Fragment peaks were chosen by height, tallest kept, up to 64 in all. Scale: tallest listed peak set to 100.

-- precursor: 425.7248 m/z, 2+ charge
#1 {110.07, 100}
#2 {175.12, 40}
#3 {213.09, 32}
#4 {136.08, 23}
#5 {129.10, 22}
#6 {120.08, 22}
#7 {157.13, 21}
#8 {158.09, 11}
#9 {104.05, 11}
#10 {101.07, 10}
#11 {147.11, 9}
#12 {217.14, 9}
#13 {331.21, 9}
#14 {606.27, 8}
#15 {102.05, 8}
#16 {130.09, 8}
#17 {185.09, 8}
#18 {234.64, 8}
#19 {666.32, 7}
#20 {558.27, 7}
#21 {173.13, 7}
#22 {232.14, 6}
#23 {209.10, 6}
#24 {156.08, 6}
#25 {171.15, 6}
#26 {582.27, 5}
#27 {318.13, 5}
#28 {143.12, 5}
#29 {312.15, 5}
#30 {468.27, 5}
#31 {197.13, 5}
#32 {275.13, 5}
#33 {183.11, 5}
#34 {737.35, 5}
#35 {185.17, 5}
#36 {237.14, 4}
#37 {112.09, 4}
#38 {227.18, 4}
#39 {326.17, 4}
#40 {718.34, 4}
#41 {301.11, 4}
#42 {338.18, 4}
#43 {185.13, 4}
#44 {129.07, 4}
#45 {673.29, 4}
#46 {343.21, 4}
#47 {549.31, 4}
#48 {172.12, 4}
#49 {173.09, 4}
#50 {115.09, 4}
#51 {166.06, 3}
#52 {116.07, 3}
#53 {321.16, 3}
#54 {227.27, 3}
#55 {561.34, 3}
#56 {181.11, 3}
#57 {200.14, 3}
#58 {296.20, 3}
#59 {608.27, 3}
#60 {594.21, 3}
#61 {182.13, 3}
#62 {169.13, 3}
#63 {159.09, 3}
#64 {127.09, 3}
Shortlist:
1. LAAGDTFR | 25%
2. LIGNDYR | 10%
3. other | 65%
Different peptides fit this precursor.
Precursor neutral mass: 849.435 Da
Fragment annotation under the best match: 175.12 (y1) | 666.32 (y6) | 737.35 (y7) | 185.13 (b2) | 158.09 (y1-NH3) | 157.13 (a2) | 112.09 (imm(R-NH3)) | 120.08 (imm(F))

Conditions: The enzyme used for digestion was trypsin. Fragmentation: HCD.